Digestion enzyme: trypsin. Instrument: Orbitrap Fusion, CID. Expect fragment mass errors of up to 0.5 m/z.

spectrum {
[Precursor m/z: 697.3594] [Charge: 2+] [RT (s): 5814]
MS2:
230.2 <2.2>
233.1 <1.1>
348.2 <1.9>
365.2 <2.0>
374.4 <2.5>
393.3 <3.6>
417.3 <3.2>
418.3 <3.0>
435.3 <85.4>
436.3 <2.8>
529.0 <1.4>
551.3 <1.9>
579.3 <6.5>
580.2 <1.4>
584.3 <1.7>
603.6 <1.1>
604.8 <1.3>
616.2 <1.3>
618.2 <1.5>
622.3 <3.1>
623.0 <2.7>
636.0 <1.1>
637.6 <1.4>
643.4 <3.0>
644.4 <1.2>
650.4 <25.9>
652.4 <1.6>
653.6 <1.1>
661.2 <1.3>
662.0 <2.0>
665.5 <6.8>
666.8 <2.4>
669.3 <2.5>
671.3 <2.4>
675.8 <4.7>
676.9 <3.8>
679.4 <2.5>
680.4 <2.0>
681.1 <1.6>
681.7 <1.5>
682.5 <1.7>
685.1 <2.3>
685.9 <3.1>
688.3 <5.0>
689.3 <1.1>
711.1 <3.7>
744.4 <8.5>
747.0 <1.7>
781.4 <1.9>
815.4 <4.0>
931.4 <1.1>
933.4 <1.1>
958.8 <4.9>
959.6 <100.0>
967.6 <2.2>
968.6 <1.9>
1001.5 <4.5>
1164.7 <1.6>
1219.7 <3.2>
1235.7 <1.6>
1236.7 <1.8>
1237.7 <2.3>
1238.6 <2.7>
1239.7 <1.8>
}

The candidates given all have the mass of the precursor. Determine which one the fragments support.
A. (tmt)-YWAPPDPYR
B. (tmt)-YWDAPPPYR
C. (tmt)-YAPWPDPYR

Option A, (tmt)-YWAPPDPYR.

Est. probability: 0.99
Peak identities:
ion	m/z
y3	435.3
y6	744.4
y7	815.4
y8	1001.5
b1	393.3
b2	579.3
b3	650.4
b6	959.6
b8	1219.7
y3-H2O	417.3
a3	622.3
precursor-H2O^2	688.3
y3 iso1	436.3
b2 iso1	580.2